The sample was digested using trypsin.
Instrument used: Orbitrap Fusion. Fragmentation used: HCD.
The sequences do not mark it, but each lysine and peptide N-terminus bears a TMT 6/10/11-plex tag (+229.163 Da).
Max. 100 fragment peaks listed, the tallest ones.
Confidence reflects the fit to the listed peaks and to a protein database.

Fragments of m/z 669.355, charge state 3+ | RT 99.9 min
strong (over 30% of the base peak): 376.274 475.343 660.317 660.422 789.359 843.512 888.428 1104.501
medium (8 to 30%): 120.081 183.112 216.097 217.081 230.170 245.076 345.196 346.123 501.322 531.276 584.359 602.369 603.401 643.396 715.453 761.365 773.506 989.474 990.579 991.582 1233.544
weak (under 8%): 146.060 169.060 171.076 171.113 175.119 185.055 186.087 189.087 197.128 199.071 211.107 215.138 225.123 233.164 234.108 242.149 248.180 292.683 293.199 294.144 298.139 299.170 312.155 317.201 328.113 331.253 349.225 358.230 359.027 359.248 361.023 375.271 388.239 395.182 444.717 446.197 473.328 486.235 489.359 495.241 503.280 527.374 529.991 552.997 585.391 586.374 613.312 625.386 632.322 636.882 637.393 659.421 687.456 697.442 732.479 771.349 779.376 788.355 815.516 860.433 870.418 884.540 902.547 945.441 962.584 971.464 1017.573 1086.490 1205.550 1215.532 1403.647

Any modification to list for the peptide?
No reportable modification.

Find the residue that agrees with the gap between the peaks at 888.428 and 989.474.
The two peaks differ by 101.046; this matches threonine (T), residue mass 101.048.

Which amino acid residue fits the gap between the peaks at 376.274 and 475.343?
A residue mass of 99.068, that of valine (V), matches the observed gap of 99.069.

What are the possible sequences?
DWEEVTDELGQVK
Posterior probability: 0.99
Other candidates: none in contention

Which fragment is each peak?
* 376.274 = y1
* 475.343 = y2
* 603.401 = y3
* 660.422 = y4
* 773.506 = y5
* 902.547 = y6
* 1017.573 = y7
* 345.196 = b1
* 531.276 = b2
* 660.317 = b3
* 789.359 = b4
* 888.428 = b5
* 989.474 = b6
* 1104.501 = b7
* 1233.544 = b8
* 1403.647 = b10
* 359.248 = y1-NH3
* 585.391 = y3-H2O
* 586.374 = y3-NH3
* 643.396 = y4-NH3
* 884.540 = y6-H2O
* 771.349 = b4-H2O
* 870.418 = b5-H2O
* 971.464 = b6-H2O
* 1086.490 = b7-H2O
* 1215.532 = b8-H2O
* 317.201 = a1
* 503.280 = a2
* 632.322 = a3
* 761.365 = a4
* 860.433 = a5
* 1205.550 = a8
* 171.113 = int(LG)
* 186.087 = int(GQ)
* 189.087 = int(TD-CO)
* 199.071 = int(TD-H2O)
* 217.081 = int(TD)
* 245.076 = int(DE)
* 299.170 = int(LGQ)
* 328.113 = int(TDE-H2O)
* 346.123 = int(TDE)
* 230.170 = intact tag

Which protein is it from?
Rab3 GTPase-activating protein catalytic subunit (Rab3GAP1, Q9VQ26), residues 667 to 679.

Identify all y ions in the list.
y1, y2, y3, y4, y5, y6 and y7.

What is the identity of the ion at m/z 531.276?
The ion at m/z 531.276 is b2, corresponding to the first 2 residues (DW), charge 1+.

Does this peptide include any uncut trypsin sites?
None were missed.